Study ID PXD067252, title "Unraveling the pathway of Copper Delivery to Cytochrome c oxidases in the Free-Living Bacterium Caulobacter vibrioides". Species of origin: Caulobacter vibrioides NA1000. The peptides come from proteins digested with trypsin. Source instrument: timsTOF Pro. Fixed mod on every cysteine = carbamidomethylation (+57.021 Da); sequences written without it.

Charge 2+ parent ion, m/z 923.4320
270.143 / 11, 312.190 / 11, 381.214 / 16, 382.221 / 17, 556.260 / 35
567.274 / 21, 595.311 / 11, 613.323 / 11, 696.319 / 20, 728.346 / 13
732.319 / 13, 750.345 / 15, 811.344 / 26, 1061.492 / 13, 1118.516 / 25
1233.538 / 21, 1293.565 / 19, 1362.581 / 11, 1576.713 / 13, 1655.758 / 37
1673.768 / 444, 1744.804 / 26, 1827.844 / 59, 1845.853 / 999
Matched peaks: no ion series assigned
Plausible peptides: unassigned